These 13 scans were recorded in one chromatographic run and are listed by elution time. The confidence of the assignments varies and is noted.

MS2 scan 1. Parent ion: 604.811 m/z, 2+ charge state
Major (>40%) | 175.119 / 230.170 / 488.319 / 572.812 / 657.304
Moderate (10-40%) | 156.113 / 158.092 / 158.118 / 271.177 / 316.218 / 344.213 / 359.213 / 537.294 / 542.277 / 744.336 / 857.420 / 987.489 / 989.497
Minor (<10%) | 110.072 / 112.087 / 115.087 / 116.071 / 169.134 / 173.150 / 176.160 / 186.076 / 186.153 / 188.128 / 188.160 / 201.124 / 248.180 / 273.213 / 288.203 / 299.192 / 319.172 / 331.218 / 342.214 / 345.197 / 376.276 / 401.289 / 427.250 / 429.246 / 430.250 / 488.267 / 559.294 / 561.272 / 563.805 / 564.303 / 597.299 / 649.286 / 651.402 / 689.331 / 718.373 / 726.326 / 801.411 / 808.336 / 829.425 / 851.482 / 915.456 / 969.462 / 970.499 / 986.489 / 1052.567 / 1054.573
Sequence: (tmt)-NM(ox)DN(deam)SLLR
Confidence in the match: very strong, 99%
Mods: a TMT 6/10/11-plex tag on the N-terminus, oxidation on M2 and deamidation on N4 | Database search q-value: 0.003 | Protein: Calpain-3 (Capn3, Q64691) | Neutral mass: 1207.607 Da
Fragment annotation: 112.09 is imm. R-NH3 | 158.09 is y1-NH3+ | 175.12 is y1+ | 230.17 is whole tag | 271.18 is y2-NH3+ | 288.20 is y2+ | 316.22 is a1+ | 344.21 is b1+ | 401.29 is y3+ | 427.25 is b2-CH4SO+ | 488.32 is y4+ | 542.28 is b3-CH4SO+ | 572.81 is p-CH4SO++ | 657.30 is b4-CH4SO+ | 718.37 is y6+ | 744.34 is b5-CH4SO+ | 801.41 is y7-CH4SO+ | 808.34 is b5+ | 857.42 is b6-CH4SO+ | 970.50 is b7-CH4SO+

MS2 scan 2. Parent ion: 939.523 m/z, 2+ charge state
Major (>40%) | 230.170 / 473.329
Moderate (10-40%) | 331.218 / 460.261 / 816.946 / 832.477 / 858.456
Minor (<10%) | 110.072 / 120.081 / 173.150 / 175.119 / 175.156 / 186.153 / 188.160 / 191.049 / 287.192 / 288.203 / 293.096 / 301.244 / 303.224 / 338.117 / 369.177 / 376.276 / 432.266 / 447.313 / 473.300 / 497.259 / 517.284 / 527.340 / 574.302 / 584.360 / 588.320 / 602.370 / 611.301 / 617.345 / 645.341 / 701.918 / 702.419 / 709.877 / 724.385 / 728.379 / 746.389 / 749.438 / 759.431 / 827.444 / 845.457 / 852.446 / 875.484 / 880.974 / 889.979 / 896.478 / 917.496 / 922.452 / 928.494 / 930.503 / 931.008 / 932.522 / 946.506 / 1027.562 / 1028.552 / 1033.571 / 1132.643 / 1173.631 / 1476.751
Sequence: (tmt)-TEGGATVTVK(tmt)DDQV
Confidence in the match: strong, 90%
Mods: a TMT 6/10/11-plex tag on the N-terminus and a TMT 6/10/11-plex tag on K10 | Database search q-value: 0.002 | Protein: Myosin-4 (Myh4, Q5SX39) | Neutral mass: 1877.031 Da
Fragment annotation: 230.17 is whole tag | 303.22 is a1+ | 331.22 is b1+ | 432.27 is a2+ | 460.26 is b2+ | 517.28 is b3+ | 574.30 is b4+ | 588.32 is int(K(tmt)DD) | 617.35 is y9++ | 645.34 is b5+ | 701.92 is b10++ | 702.42 is b10++ isotope | 728.38 is b6-H2O+ | 746.39 is b6+ | 759.43 is b11++ | 816.95 is b12++ | 827.44 is b7-H2O+ | 845.46 is b7+ | 880.97 is b13++ | 928.49 is b8-H2O+ | 930.50 is p-H2O++ | 931.01 is p-NH3++ | 932.52 is y6+ | 946.51 is b8+ | 1027.56 is b9-H2O+ | 1033.57 is y7+ | 1132.64 is y8+

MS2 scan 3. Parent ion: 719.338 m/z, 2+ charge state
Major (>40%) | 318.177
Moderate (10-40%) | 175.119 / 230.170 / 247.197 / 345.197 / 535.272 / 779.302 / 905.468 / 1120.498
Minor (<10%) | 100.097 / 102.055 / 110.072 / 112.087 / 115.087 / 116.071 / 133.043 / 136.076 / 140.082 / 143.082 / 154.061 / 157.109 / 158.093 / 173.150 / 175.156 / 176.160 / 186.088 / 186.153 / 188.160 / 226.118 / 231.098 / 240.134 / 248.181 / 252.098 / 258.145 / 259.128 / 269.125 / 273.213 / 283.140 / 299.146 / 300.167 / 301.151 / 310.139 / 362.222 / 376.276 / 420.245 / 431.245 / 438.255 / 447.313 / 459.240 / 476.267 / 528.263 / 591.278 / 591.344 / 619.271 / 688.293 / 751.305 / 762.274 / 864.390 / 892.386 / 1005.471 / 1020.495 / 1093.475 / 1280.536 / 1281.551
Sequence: (tmt)-DNC(cam)C(cam)ILDE(me)R
Confidence in the match: strong, 90%
Mods: a TMT 6/10/11-plex tag on the N-terminus, carbamidomethylation on C3, carbamidomethylation on C4 and methylation on E8 | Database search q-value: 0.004 | Protein: Fibrinogen gamma chain (Fgg, Q8VCM7) | Neutral mass: 1436.661 Da
Fragment annotation: 112.09 is imm. R-NH3 | 133.04 is imm. C(cam) | 157.11 is y1-H2O+ | 158.09 is y1-NH3+ | 175.12 is y1+ | 230.17 is whole tag | 300.17 is y2-H2O+ | 301.15 is y2-NH3+ | 318.18 is y2+ | 345.20 is b1+ | 431.25 is a2+ | 459.24 is b2+ | 591.28 is a3+ | 619.27 is b3+ | 751.31 is a4+ | 762.27 is b4-NH3+ | 779.30 is b4+ | 864.39 is a5+ | 892.39 is b5+ | 1005.47 is b6+ | 1093.48 is y8+ | 1120.50 is b7+

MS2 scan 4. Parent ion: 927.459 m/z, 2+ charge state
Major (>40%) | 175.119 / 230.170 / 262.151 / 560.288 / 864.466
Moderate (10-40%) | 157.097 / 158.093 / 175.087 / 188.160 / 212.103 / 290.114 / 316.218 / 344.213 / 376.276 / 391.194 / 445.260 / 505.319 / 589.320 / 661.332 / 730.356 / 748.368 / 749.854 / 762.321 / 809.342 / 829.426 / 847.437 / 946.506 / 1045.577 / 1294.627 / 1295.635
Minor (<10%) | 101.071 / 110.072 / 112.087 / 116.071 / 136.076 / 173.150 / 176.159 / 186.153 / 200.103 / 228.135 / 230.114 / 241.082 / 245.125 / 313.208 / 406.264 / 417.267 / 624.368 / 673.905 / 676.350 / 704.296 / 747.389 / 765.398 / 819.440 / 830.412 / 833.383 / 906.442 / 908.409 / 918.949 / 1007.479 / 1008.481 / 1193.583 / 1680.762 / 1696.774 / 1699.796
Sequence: (tmt)-NTDTSVVVSW(ox)EESR
Confidence in the match: moderate, 70%
Neutral mass: 1852.903 Da
Fragment annotation: 112.09 is imm. R-NH3 | 158.09 is y1-NH3+ | 175.12 is y1+ | 230.17 is whole tag | 245.13 is y2-NH3+ | 262.15 is y2+ | 290.11 is int(SW(ox)) | 316.22 is a1+ | 344.21 is b1+ | 391.19 is y3+ | 417.27 is a2+ | 445.26 is b2+ | 560.29 is b3+ | 661.33 is b4+ | 704.30 is y5-H2O+ | 730.36 is b5-H2O+ | 748.37 is b5+ | 809.34 is y6+ | 819.44 is a6+ | 829.43 is b6-H2O+ | 830.41 is b6-NH3+ | 847.44 is b6+ | 908.41 is y7+ | 918.95 is p-NH3++ | 946.51 is b7+ | 1007.48 is y8+ | 1008.48 is y8+ isotope | 1045.58 is b8+ | 1193.58 is y10+ | 1294.63 is y11+ | 1295.64 is y11+ isotope

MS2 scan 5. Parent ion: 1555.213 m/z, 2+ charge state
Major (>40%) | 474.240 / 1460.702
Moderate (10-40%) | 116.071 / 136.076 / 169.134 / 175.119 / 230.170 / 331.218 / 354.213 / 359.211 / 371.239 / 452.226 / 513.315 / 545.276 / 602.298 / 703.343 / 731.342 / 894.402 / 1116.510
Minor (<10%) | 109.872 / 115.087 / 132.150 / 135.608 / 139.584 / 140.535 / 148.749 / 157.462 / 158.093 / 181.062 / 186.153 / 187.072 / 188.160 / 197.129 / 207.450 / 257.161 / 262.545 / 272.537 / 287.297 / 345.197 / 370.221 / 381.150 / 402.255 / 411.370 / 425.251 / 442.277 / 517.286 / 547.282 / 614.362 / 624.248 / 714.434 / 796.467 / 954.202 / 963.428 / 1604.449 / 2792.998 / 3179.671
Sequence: (tmt)-EDAGEYSC(cam)TC(cam)GSQTTSATLM(ox)VTAAPVR with an M+1 precursor
Confidence in the match: strong, 90%
Mods: a TMT 6/10/11-plex tag on the N-terminus, carbamidomethylation on C8, carbamidomethylation on C10 and oxidation on M20 | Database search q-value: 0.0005 | Protein: Obscurin (Obscn, A2AAJ9) | Neutral mass: 3108.411 Da (M+1 peak)
Fragment annotation: 136.08 is imm. Y | 158.09 is y1-NH3+ | 169.13 is int(PV-CO) | 175.12 is y1+ | 187.07 is int(DA) | 197.13 is int(PV) | 230.17 is whole tag | 257.16 is y2-NH3+ | 331.22 is a1+ | 354.21 is y3-NH3+ | 359.21 is b1+ | 371.24 is y3+ | 425.25 is y4-NH3+ | 442.28 is y4+ | 474.24 is b2+ | 513.32 is y5+ | 517.29 is a3+ | 545.28 is b3+ | 602.30 is b4+ | 614.36 is y6+ | 703.34 is a5+ | 731.34 is b5+ | 796.47 is y8-CH4SO+ | 894.40 is b6+ | 963.43 is b7-H2O+

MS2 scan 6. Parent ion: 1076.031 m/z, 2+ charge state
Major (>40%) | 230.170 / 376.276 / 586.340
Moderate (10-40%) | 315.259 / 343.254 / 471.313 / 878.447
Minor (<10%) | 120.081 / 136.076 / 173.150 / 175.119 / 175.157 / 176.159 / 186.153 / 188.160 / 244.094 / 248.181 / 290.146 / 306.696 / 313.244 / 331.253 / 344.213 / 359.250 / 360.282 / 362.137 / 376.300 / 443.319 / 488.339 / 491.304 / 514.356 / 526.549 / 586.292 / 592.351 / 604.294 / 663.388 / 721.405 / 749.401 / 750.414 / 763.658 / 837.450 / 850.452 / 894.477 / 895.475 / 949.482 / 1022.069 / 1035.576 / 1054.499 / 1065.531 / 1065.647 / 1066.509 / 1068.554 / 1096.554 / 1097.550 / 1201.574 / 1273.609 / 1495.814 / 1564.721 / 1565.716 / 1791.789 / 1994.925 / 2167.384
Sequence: (tmt)-LQDYEAFC(cam)GSSATDK(tmt) with an M+1 precursor
Confidence in the match: very strong, 99%
Mods: a TMT 6/10/11-plex tag on the N-terminus, carbamidomethylation on C8 and a TMT 6/10/11-plex tag on K15 | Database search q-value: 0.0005 | Protein: Adenylyltransferase and sulfurtransferase MOCS3 (Mocs3, A2BDX3) | Neutral mass: 2150.047 Da (M+1 peak)
Fragment annotation: 120.08 is imm. F | 136.08 is imm. Y | 230.17 is whole tag | 244.09 is int(QD) | 315.26 is a1+ | 343.25 is b1+ | 359.25 is y1-NH3+ | 376.28 is y1+ | 443.32 is a2+ | 471.31 is b2+ | 491.30 is y2+ | 586.34 is b3+ | 592.35 is y3+ | 663.39 is y4+ | 721.41 is a4+ | 749.40 is b4+ | 750.41 is y5+ | 837.45 is y6+ | 850.45 is a5+ | 878.45 is b5+ | 894.48 is y7+ | 895.48 is y7+ isotope | 949.48 is b6+ | 1054.50 is y8+ | 1068.55 is a7+ | 1096.55 is b7+ | 1097.55 is b7+ isotope | 1201.57 is y9+ | 1564.72 is y12+ | 1565.72 is y12+ isotope

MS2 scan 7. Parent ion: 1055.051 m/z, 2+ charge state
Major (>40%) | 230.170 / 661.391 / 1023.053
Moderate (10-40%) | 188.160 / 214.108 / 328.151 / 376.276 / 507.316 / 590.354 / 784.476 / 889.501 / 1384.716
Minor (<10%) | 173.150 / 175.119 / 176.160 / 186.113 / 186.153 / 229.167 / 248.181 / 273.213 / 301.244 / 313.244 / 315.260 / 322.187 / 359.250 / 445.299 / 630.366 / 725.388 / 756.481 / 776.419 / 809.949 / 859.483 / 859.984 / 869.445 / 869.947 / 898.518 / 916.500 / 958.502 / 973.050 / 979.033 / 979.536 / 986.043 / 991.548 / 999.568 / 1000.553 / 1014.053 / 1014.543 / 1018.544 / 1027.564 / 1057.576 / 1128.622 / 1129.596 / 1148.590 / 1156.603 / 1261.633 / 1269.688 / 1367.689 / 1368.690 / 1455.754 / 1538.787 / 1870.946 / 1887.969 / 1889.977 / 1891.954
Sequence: (tmt)-LNVK(succ)NEELDAM(ox)MK(tmt)
Confidence in the match: strong, 85%
Mods: a TMT 6/10/11-plex tag on the N-terminus, succinylation on K4, oxidation on M11 and a TMT 6/10/11-plex tag on K13 | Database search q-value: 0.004 | Neutral mass: 2108.087 Da
Fragment annotation: 230.17 is whole tag | 315.26 is a1+ | 359.25 is y1-NH3+ | 376.28 is y1+ | 507.32 is y2+ | 590.35 is y3-CH4SO+ | 661.39 is y4-CH4SO+ | 725.39 is y4+ | 756.48 is a4+ | 776.42 is y5-CH4SO+ | 784.48 is b4+ | 889.50 is y6-CH4SO+ | 898.52 is b5+ | 999.57 is a6+ | 1018.54 is y7-CH4SO+ | 1023.05 is p-CH4SO++ | 1027.56 is b6+ | 1156.60 is b7+ | 1261.63 is y9-CH4SO+ | 1269.69 is b8+ | 1367.69 is b9-NH3+ | 1368.69 is b9-NH3+ isotope | 1384.72 is b9+ | 1455.75 is b10+ | 1538.79 is b11-CH4SO+

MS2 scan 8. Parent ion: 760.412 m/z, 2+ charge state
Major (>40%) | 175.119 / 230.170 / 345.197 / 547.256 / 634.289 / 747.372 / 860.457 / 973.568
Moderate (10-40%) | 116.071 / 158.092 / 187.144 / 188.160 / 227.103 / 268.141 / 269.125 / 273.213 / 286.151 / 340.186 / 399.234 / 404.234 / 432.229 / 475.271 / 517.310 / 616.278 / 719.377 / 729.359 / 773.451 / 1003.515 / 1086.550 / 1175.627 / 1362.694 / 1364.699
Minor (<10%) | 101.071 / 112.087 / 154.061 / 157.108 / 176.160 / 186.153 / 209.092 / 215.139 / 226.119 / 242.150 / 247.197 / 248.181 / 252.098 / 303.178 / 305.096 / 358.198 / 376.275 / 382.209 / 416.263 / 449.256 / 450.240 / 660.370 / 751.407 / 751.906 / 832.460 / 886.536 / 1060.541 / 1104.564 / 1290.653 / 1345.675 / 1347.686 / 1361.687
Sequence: (tmt)-DSDSILE(me)TLQR
Confidence in the match: strong, 90%
Mods: a TMT 6/10/11-plex tag on the N-terminus and methylation on E7 | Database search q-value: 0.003 | Protein: NADH dehydrogenase [ubiquinone] flavoprotein 2, mitochondrial (Ndufv2, Q9D6J6) | Neutral mass: 1518.809 Da
Fragment annotation: 101.07 is imm. Q | 112.09 is imm. R-NH3 | 157.11 is y1-H2O+ | 158.09 is y1-NH3+ | 175.12 is y1+ | 187.14 is int(TL-CO) | 215.14 is int(TL) | 230.17 is whole tag | 242.15 is int(LQ) | 286.15 is y2-NH3+ | 303.18 is y2+ | 340.19 is int(LE(me)T-H2O) | 345.20 is b1+ | 358.20 is int(LE(me)T) | 399.23 is y3-NH3+ | 404.23 is a2+ | 416.26 is y3+ | 432.23 is b2+ | 517.31 is y4+ | 547.26 is b3+ | 616.28 is b4-H2O+ | 634.29 is b4+ | 660.37 is y5+ | 719.38 is a5+ | 729.36 is b5-H2O+ | 747.37 is b5+ | 751.41 is p-H2O++ | 751.91 is p-NH3++ | 773.45 is y6+ | 832.46 is a6+ | 860.46 is b6+ | 886.54 is y7+ | 973.57 is y8+ | 1003.52 is b7+ | 1086.55 is b8-H2O+ | 1104.56 is b8+ | 1175.63 is y10+

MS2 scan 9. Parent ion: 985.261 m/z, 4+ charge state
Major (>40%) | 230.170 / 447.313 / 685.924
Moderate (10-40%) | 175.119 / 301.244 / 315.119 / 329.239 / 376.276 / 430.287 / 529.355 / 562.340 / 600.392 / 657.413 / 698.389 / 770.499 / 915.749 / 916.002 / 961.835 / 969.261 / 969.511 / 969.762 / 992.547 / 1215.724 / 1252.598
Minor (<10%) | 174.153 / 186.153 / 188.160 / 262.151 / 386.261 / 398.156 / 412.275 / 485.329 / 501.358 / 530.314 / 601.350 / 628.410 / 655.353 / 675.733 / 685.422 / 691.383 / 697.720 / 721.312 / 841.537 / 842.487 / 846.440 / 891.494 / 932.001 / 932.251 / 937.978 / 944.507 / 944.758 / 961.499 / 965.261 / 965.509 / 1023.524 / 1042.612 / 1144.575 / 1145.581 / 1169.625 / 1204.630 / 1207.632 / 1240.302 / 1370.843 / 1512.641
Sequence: (tmt)-VTVAGLAGK(tmt)DPVQ(deam)C(cam)SRDVM(ox)IC(cam)PDTSLEDAK(tmt) with an M+1 precursor
Confidence in the match: weak, 50%
Other contenders: (tmt)-VTVAGLAGK(tmt)DPVQC(cam)SRDVM(ox)IC(cam)PDTSLEDAK(tmt) with an M+2 precursor [very weak, 35%]
Protein: Parkinson disease protein 7 homolog (Park7, Q99LX0) | Neutral mass: 3937.015 Da (M+1 peak)
Fragment annotation, taking the likeliest candidate: 230.17 is whole tag | 301.24 is a1+ | 329.24 is b1+ | 376.28 is y1+ | 412.28 is b2-H2O+ | 430.29 is b2+ | 447.31 is y2+ | 501.36 is a3+ | 529.36 is b3+ | 530.31 is int(GK(tmt)D) | 562.34 is y3+ | 600.39 is b4+ | 601.35 is int(AGK(tmt)D) | 628.41 is b9++ | 657.41 is b5+ | 685.92 is b10++ | 691.38 is y4+ | 770.50 is b6+ | 841.54 is b7+ | 891.49 is y6+ | 992.55 is y7+ | 1204.63 is y9+ | 1370.84 is b10+

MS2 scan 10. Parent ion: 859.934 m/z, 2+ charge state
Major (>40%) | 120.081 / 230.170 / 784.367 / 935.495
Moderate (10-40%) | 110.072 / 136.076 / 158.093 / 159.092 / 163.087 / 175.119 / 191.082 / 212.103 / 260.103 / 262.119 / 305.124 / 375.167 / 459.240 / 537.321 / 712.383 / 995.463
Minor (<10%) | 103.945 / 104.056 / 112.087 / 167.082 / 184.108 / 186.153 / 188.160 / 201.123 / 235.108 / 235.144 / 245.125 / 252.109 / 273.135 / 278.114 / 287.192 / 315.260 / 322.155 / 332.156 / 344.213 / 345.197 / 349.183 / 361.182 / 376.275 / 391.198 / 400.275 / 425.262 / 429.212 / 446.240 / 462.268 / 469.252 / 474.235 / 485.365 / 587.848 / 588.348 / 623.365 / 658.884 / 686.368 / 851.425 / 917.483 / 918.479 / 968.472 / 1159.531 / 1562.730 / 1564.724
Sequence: (tmt)-GGDD(-h2o)LDPNYVLSSR
Confidence in the match: weak, 45%
Other contenders: (tmt)-GGDDLD(-h2o)PNYVLSSR [weak, 45%]
Neutral mass: 1717.853 Da
Fragment annotation, taking the likeliest candidate: 112.09 is imm. R-NH3 | 136.08 is imm. Y | 158.09 is y1-NH3+ | 175.12 is y1+ | 184.11 is int(PN-CO) | 201.12 is int(LS) | 212.10 is int(PN) | 230.17 is whole tag | 245.13 is y2-NH3+ | 278.11 is int(NY) | 287.19 is b1+ | 332.16 is y3-NH3+ | 344.21 is b2+ | 349.18 is y3+ | 375.17 is int(PNY) | 459.24 is b3+ | 462.27 is y4+ | 474.24 is int(PNYV) | 784.37 is b6+ | 851.43 is p-NH3++ | 917.48 is y8-H2O+ | 935.50 is y8+ | 995.46 is b8+

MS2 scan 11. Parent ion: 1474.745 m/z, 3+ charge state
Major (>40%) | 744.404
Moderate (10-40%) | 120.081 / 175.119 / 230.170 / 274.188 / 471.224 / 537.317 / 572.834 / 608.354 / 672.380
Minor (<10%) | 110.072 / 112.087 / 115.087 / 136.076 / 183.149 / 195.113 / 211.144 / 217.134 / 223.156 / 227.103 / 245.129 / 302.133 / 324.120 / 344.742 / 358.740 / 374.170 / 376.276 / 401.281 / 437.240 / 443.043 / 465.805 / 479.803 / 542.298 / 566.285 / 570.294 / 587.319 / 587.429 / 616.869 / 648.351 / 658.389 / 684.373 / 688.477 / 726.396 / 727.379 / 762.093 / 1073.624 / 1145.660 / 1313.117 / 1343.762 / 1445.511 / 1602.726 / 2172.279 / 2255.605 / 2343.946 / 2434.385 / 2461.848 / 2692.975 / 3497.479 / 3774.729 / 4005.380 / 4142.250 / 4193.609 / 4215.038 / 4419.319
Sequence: (tmt)-K(tmt)EIEDAAQFATADPEPPLEELGYHIYSSDPPFEVR with an M+3 precursor
Confidence in the match: strong, 90%
Mods: a TMT 6/10/11-plex tag on the N-terminus and a TMT 6/10/11-plex tag on K1 | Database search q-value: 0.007 | Protein: Pyruvate dehydrogenase E1 component subunit alpha, somatic form, mitochondrial (Pdha1, P35486) | Neutral mass: 4421.213 Da (M+3 peak)
Fragment annotation: 110.07 is imm. H | 112.09 is imm. R-NH3 | 120.08 is imm. F | 136.08 is imm. Y | 175.12 is y1+ | 183.15 is int(PL-CO) | 195.11 is int(PP) | 211.14 is int(PL) | 217.13 is int(PF-CO) | 227.10 is int(PE) | 230.17 is whole tag | 245.13 is int(PF) | 274.19 is y2+ | 358.74 is b2++ | 374.17 is int(PFE) | 437.24 is int(EPPL) | 471.22 is int(PPFE) | 479.80 is b4++ | 537.32 is b5++ | 566.29 is int(PPLEE) | 570.29 is int(PPFEV) | 572.83 is b6++ | 587.43 is b1+ | 608.35 is b7++ | 672.38 is b8++ | 688.48 is a2+ | 726.40 is y6-H2O+ | 727.38 is y6-NH3+ | 744.40 is y6+ | 1073.62 is b5+ | 1343.76 is b8+

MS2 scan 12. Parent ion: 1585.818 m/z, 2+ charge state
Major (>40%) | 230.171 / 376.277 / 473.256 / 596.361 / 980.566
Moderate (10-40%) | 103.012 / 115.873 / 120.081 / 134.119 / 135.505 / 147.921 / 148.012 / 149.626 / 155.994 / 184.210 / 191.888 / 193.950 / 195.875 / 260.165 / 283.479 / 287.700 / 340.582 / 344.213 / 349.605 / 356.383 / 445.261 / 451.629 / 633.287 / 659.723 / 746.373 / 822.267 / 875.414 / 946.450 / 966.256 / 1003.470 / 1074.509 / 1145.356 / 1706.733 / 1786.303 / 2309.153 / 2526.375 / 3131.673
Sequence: (tmt)-NEC(cam)LEAGALFQDPSFPALPSSLGYK(tmt) with an M+1 precursor
Confidence in the match: strong, 85%
Mods: a TMT 6/10/11-plex tag on the N-terminus, carbamidomethylation on C3 and a TMT 6/10/11-plex tag on K25 | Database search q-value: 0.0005 | Protein: Calpain-2 catalytic subunit (Capn2, O08529) | Neutral mass: 3169.621 Da (M+1 peak)
Fragment annotation: 120.08 is imm. F | 230.17 is whole tag | 344.21 is b1+ | 376.28 is y1+ | 445.26 is a2+ | 473.26 is b2+ | 596.36 is y3+ | 633.29 is b3+ | 746.37 is b4+ | 875.41 is b5+ | 946.45 is b6+ | 980.57 is y7+ | 1003.47 is b7+ | 1074.51 is b8+

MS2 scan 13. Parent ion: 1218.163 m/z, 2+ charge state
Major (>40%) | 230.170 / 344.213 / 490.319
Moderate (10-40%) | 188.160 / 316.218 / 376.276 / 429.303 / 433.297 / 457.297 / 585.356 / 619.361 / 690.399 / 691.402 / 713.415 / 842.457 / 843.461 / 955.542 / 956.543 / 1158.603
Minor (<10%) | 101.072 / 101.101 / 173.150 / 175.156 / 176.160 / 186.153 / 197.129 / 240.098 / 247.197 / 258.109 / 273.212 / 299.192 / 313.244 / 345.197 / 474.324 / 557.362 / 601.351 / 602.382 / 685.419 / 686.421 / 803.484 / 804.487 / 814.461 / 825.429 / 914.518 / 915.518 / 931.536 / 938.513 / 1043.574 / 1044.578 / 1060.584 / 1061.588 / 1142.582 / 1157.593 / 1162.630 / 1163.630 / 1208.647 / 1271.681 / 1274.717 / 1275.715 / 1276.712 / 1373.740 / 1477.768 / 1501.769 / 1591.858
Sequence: (tmt)-NLQEEISDLTDQVSLSGK(tmt) with an M+1 precursor
Confidence in the match: very strong, 99%
Mods: a TMT 6/10/11-plex tag on the N-terminus and a TMT 6/10/11-plex tag on K18 | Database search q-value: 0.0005 | Protein: Myosin-7B (Myh7b, A2AQP0) | Neutral mass: 2434.311 Da (M+1 peak)
Fragment annotation: 101.07 is imm. Q | 230.17 is whole tag | 316.22 is a1+ | 344.21 is b1+ | 376.28 is y1+ | 429.30 is a2+ | 433.30 is y2+ | 457.30 is b2+ | 557.36 is a3+ | 585.36 is b3+ | 825.43 is b5-H2O+ | 938.51 is b6-H2O+ | 956.54 is b6+ | 1043.57 is b7+ | 1044.58 is y8-H2O+ | 1158.60 is b8+ | 1163.63 is y9+ | 1208.65 is p-H2O++ | 1271.68 is b9+ | 1276.71 is y10+ | 1373.74 is y11-H2O+ | 1591.86 is y13+

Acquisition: Species of origin: Mus musculus. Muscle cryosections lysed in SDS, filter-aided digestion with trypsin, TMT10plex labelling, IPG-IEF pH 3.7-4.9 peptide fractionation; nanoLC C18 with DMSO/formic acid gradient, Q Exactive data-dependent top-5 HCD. Experimental condition: strain: C57BL/6 background; material: tibialis anterior muscle; health: mixed: healthy and Duchenne muscular dystrophy models; time: 80 weeks of age; multiplexed genotypes: wild type, mdx, mdx52 (3 mice each); fraction: IEF fraction 20. The protein sample was treated with trypsin for digestion. Fragmentation was carried out by HCD, with Q Exactive as the instrument.